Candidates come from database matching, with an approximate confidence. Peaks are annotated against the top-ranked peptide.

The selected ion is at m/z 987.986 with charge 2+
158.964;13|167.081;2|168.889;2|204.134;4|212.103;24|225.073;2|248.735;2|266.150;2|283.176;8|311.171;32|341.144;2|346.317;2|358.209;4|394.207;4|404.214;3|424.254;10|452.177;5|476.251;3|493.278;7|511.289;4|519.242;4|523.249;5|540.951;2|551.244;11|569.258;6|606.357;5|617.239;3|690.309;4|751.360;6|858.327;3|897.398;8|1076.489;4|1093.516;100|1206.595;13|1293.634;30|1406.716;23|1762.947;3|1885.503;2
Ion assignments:
- y2 +GK, 204.134
- y4 +AE, 404.214
- y5 +D, 519.242
- y8 +NTY, 897.398
- y10 +PV, 1093.516
- y11 +I, 1206.595
- y12 +S, 1293.634
- y13 +L, 1406.716
- b5, 569.258
- y10-NH3, 1076.489
- b4-H2O, 452.177
- b5-H2O, 551.244
- b7-H2O, 751.360
- int(PN), 212.103
- int(PNV), 311.171
- int(EPN), 341.144
- int(PNVL), 424.254
- int(PNVLS), 511.289
- int(PVNTYD), 690.309
Best hit: EEPNVLSIPVNTYDAEGK
Est. probability: 90%
Modifications: none
Formula: C86H135N21O32
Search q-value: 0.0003
From protein: Beta propeller domain containing protein (NVIE_002220, A0A060HML7)
Protein positions: 643-660
Organism: Nitrososphaera viennensis

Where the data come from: The sample was obtained from Nitrososphaera viennensis EN76. The sample: strain: EN76; material: membrane fraction; medium: freshwater medium with ammonium chloride and pyruvate; setting: continuous bioreactor culture; extract: n-dodecyl-beta-D-maltoside solubilised membrane proteins, gel bands. For digestion, trypsin was used. Instrument = Q Exactive HF. The software merged each recognised isotope cluster into one peak at charge 1.